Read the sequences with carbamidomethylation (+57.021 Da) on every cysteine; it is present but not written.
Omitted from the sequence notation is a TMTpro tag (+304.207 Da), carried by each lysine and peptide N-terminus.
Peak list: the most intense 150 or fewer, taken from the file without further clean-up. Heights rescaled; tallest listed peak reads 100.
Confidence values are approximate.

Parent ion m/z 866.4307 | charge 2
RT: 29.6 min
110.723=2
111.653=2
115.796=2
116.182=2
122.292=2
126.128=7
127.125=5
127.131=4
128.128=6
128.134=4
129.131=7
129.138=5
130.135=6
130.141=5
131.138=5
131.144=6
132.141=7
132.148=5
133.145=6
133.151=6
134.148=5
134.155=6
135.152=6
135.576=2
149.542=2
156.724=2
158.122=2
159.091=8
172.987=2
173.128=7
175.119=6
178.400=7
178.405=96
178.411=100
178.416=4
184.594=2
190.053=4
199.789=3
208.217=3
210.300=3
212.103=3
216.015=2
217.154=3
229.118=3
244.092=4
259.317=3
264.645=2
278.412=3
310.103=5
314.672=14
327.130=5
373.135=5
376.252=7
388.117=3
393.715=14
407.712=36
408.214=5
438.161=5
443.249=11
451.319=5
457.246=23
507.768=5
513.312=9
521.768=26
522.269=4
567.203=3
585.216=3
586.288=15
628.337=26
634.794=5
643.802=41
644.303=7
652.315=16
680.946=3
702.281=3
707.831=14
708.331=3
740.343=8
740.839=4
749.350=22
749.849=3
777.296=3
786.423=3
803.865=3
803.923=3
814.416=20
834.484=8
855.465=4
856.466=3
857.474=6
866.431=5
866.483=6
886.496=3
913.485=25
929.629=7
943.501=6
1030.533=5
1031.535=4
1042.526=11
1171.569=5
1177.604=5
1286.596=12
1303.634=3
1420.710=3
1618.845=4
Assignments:
b8²⁺: 643.802
b6²⁺: 521.768
b3: 628.337
b5: 913.485
b10-H2O²⁺: 749.350
b4: 814.416
b7²⁺: 586.288
b9²⁺: 707.831
b8: 1286.596
b6: 1042.526
b2: 513.312
Imm-W: 159.091
b1: 376.252
b8²⁺ 13C: 644.303
reporter ion: 129.131
reporter ion: 126.128
reporter ion: 132.141
reporter ion: 130.135
reporter ion: 134.155
reporter ion: 131.144
reporter ion: 133.151
reporter ion: 133.145
reporter ion: 128.128
reporter ion: 135.152
reporter ion: 134.148
reporter ion: 132.148
EDQ internal: 373.135
reporter ion: 130.141
b8-H2O²⁺: 634.794
reporter ion: 127.125
b7: 1171.569
reporter ion: 129.138
precursor²⁺: 866.431
reporter ion: 131.138
b6²⁺ 13C: 522.269
reporter ion: 128.134
reporter ion: 127.131
a4: 786.423
y2: 217.154
b9²⁺ 13C: 708.331
b10-H2O²⁺ 13C: 749.849
Leading candidate: AHDWVEEDQTVV [99%]
PTMs: only the fixed ones
Chemical formula: C70[13C]7H115N17[15N]2O26
Calculated mass: 1730.8436 Da
Cleavages seen: 10 of 11
Protein match: Protein NOXP20 (FAM114A1, Q8IWE2)
Measured neutral mass: 1730.847 Da
Order taken from the database: none

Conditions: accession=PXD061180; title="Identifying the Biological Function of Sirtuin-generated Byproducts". Sample source (organism): Homo sapiens. Recorded for this sample: strain: HCT116; material: cell lysate; extract: soluble fraction after 48-58 °C heat gradient; multiplexed treatments: water control, O-acetyl-ADP-ribose, ADP-ribose, nicotinamide, NAD, AMP (1 mM each). The peptides result from digestion with trypsin. Note that the data were acquired on Orbitrap Fusion Lumos with HCD fragmentation.